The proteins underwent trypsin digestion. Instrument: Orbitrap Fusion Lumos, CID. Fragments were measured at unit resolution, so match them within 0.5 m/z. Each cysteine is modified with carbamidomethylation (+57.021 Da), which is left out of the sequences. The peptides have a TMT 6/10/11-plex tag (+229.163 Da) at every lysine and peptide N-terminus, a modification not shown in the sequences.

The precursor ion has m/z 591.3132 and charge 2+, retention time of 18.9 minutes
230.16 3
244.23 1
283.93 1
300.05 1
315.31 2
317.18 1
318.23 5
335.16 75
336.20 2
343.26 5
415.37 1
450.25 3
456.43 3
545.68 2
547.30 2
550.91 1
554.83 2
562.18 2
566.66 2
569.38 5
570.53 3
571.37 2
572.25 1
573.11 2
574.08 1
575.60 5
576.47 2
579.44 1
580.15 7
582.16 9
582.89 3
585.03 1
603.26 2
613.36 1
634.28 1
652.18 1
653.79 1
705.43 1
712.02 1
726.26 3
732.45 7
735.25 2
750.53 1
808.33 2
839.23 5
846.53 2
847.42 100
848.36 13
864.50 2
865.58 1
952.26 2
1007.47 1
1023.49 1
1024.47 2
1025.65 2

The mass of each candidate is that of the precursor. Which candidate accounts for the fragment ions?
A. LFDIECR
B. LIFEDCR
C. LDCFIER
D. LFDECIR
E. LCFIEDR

Best fit: B

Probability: 98%
Peak labels:
mz,ion
335.16,y2
450.25,y3
726.26,y5
839.23,y6
343.26,b1
456.43,b2
732.45,b4
847.42,b5
318.23,y2-NH3
562.18,y4-NH3
582.16,p-H2O²⁺
848.36,b5 M+1